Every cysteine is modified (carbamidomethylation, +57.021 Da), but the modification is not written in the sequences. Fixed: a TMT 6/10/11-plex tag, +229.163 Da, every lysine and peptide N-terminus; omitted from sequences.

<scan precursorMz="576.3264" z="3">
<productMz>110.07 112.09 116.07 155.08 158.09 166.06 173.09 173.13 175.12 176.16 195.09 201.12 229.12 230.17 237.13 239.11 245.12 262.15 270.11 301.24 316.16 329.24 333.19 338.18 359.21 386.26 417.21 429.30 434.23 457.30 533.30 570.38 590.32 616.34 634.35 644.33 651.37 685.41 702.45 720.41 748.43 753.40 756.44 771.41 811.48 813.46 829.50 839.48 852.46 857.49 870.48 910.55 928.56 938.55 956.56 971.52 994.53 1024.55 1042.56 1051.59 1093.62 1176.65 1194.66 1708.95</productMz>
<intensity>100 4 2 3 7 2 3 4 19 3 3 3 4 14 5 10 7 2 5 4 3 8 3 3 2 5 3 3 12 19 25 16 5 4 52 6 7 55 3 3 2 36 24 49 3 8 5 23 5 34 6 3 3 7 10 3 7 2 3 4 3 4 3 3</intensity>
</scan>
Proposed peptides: {"VGALDATVHTVTASR": "firm, 99%"}
Formula: C71[13C]4H128N21[15N]O24
Error: -0.2 ppm
Bond coverage: 14 of 14
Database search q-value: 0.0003
Taxon: Nematostella vectensis
Measured neutral mass: 1725.957 Da
Residues whose order the peaks leave open: none
Identified fragments: {"110.07": "Imm-H", "112.09": "Imm-R-NH3", "155.08": "AT-H2O internal", "158.09": "y1-NH3", "173.09": "AT internal", "173.13": "TV-CO internal", "175.12": "y1", "201.12": "TV internal", "229.12": "LD internal", "230.17": "cleaved tag", "237.13": "VH internal", "239.11": "HT internal", "245.12": "y2-NH3", "262.15": "y2", "301.24": "a1", "316.16": "y3-NH3", "329.24": "b1", "333.19": "y3", "338.18": "TVH internal", "386.26": "b2", "417.21": "y4-NH3", "429.30": "a3", "434.23": "y4", "457.30": "b3", "533.30": "y5", "570.38": "b4", "616.34": "y6-H2O", "634.35": "y6", "685.41": "b5", "753.40": "y7-H2O", "756.44": "b6", "771.41": "y7", "829.50": "a7", "839.48": "b7-H2O", "852.46": "y8-H2O", "857.49": "b7", "870.48": "y8", "928.56": "a8", "938.55": "b8-H2O", "956.56": "b8", "971.52": "y9", "1024.55": "y10-H2O", "1042.56": "y10", "1093.62": "b9", "1176.65": "b10-H2O", "1194.66": "b10"}

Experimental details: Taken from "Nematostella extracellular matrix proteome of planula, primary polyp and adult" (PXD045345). The material is from Nematostella vectensis. Sample conditions: material: decellularized mesoglea (extracellular matrix). The proteins had been digested by trypsin. The spectra were recorded on Q Exactive.